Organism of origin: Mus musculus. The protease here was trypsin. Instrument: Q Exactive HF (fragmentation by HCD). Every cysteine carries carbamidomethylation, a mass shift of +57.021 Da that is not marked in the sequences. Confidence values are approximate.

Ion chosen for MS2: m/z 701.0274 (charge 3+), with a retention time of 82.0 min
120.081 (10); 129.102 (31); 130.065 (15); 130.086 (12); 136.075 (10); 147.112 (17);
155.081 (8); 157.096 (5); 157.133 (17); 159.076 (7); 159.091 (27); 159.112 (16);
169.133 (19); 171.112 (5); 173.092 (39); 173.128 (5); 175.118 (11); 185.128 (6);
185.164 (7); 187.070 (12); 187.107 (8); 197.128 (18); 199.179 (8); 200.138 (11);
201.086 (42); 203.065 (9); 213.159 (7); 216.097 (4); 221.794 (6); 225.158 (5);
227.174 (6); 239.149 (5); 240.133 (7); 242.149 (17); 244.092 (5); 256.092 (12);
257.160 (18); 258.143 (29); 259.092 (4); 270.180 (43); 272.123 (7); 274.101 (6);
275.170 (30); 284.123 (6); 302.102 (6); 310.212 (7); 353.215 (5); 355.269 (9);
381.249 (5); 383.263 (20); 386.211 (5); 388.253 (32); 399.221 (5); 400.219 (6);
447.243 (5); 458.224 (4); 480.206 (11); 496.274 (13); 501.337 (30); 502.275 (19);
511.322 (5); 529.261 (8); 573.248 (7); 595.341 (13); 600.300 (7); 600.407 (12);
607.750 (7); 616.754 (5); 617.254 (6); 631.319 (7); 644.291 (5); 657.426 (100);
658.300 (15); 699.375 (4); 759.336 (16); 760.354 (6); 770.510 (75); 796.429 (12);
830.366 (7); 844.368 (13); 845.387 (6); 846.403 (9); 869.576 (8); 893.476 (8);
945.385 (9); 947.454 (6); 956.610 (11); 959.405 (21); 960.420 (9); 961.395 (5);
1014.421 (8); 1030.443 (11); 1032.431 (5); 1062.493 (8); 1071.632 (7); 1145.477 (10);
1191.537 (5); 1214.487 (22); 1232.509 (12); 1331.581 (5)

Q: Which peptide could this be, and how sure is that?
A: AEAKEEWDADSVLGVLLQK, probability 99%

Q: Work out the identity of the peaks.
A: 129.102 is y1-H2O, 130.086 is y1-NH3, 147.112 is y1, 157.096 is internal GV, 159.076 is internal DA-CO, 159.091 is immonium W, 159.112 is internal SV-CO, 171.112 is internal LG, 173.092 is a2, 185.164 is internal VL-CO, 187.070 is internal DA, 187.107 is internal SV, 199.179 is internal LL-CO, 200.138 is internal AK, 201.086 is b2, 203.065 is internal DS, 213.159 is internal VL, 227.174 is internal LL, 242.149 is internal LQ, 256.092 is internal ADS-H2O, 257.160 is y2-H2O, 258.143 is y2-NH3, 259.092 is internal EE, 270.180 is internal VLG, 272.123 is b3, 274.101 is internal ADS, 275.170 is y2, 383.263 is internal LGVL, 388.253 is y3, 400.219 is b4, 458.224 is internal EAKE, 480.206 is b8(2+), 501.337 is y4, 529.261 is b5, 600.407 is y5, 607.750 is b11-H2O(2+), 616.754 is b11(2+), 617.254 is b11(2+) iso1, 657.426 is y6, 658.300 is b6, 770.510 is y7, 869.576 is y8, 956.610 is y9, 959.405 is b8, 1030.443 is b9, 1071.632 is y10, 1145.477 is b10, 1214.487 is b11-H2O, 1232.509 is b11, 1331.581 is b12

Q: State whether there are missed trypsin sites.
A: Missed cleavage count: 1; located after K4.

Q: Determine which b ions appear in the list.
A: b2, b3, b4, b5, b6, b8, b9, b10, b11 and b12.

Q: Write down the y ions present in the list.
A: y1, y2, y3, y4, y5, y6, y7, y8, y9 and y10.

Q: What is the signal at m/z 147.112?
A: Peak at m/z 147.112, assigned y1: the last residue (K), charge 1+.